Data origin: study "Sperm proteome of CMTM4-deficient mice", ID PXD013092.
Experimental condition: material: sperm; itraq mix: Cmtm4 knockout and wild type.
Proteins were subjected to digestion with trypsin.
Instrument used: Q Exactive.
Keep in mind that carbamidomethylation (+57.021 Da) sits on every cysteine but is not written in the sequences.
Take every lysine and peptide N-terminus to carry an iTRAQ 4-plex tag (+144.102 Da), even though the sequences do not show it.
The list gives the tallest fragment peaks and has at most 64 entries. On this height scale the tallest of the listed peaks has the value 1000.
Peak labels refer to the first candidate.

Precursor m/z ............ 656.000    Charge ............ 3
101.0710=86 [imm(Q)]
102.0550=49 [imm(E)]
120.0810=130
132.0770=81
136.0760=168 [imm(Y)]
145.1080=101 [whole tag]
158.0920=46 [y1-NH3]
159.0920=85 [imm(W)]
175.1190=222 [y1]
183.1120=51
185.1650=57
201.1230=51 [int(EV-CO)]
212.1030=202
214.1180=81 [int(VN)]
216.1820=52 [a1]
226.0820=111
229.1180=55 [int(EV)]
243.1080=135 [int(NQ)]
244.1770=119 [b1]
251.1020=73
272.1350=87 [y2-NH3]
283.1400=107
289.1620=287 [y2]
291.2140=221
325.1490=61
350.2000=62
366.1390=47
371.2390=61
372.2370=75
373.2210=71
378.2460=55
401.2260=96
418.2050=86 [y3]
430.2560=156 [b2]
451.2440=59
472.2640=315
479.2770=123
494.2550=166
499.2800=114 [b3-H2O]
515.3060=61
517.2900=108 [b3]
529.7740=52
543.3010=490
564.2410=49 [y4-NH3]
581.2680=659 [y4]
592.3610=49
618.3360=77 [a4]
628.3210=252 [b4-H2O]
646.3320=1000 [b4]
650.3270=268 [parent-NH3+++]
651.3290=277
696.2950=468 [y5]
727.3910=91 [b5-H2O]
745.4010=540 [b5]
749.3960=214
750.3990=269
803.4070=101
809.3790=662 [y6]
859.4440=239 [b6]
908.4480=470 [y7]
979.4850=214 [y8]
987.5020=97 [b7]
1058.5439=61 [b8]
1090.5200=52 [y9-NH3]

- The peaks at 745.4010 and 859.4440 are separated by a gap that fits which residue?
  The gap comes to 114.0430. The residue that fits is asparagine (N), residue mass 114.0429.

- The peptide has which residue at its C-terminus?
  That is arginine (R).

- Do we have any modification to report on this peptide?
  No, none.

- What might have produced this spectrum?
  VWSEVNQAVLDYENR
How sure: almost certain, 99%

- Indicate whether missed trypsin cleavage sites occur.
  Count: 0.

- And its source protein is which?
  Glucose-induced degradation protein 8 homolog (Gid8, Q9D7M1), residues 172 to 186.